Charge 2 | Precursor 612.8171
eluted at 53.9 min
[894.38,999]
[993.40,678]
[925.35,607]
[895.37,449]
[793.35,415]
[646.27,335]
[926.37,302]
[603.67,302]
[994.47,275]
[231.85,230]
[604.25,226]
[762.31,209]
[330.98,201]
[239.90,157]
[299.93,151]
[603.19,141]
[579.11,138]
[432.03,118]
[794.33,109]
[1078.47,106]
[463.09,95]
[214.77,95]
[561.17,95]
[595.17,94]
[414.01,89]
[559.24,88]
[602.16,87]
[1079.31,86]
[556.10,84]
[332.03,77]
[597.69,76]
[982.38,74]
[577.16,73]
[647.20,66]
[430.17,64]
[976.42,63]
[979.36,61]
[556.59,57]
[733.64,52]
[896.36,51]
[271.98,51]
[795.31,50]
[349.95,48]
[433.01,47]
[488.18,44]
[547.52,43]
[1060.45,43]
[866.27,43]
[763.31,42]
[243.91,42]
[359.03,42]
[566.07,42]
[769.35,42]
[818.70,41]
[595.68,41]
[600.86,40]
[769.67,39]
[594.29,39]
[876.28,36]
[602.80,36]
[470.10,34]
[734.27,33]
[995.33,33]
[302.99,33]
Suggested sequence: AC(cam)VTFSEALVK
Confidence in the match: 99%
Other contenders: nothing close
Monoisotopic mass: 1223.6220 Da | Backbone bonds with an ion: 10 of 10 | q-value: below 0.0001
Fragment assignments: y8 = 894.38, y9 = 993.40, y8+i = 895.37, y7 = 793.35, y6 = 646.27, parent-H2O(2+) = 603.67, y9+i = 994.47, b2 = 231.85, b3 = 330.98, b5 = 579.11, b4 = 432.03, y7+i = 794.33, b10 = 1078.47, b5-H2O = 561.17, b4-H2O = 414.01, y5 = 559.24, b10+i = 1079.31, y10(2+) = 577.16, y6+i = 647.20, y4 = 430.17, y9-NH3 = 976.42, b9 = 979.36, b4+i = 433.01, b10-H2O = 1060.45, b8 = 866.27, y3 = 359.03, y8-H2O = 876.28, a3 = 302.99

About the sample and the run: The specimen is from Rhizobium cf. leguminosarum. Recorded for this sample: material: whole cell lysate; treatment: sulfoquinovose. The proteins had been digested by trypsin. The instrument in this experiment was LTQ Orbitrap Elite; ions were fragmented by CID. Low-resolution MS/MS; allow 0.5 m/z on fragment masses.